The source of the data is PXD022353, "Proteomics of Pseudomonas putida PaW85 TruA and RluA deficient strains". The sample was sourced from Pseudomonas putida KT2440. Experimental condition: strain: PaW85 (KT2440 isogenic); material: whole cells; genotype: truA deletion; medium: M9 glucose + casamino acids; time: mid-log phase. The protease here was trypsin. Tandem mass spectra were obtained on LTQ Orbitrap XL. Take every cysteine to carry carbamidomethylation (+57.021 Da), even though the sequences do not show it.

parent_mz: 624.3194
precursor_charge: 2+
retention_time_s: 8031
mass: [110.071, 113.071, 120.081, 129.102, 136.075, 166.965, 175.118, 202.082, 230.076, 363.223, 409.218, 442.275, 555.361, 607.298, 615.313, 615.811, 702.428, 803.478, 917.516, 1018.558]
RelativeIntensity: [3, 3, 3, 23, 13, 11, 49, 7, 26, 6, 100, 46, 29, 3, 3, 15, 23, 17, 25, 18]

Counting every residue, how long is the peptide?
It contains 11 residues.

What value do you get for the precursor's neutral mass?
M = (m/z − 1.00728) × 2 = 1246.624 Da.

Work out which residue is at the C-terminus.
The residue is arginine (R).

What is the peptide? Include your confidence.
NDTNTFLGPIR
Confidence: 0.99

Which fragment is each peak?
175.118 = y1; 442.275 = y4; 555.361 = y5; 702.428 = y6; 803.478 = y7; 917.516 = y8; 1018.558 = y9; 230.076 = b2; 202.082 = a2; 615.313 = prec-18^2+; 615.811 = prec-17^2+; 120.081 = imm. F

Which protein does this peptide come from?
Penicillin-binding protein 1A (mrcA, Q88CU6), residues 503 to 513.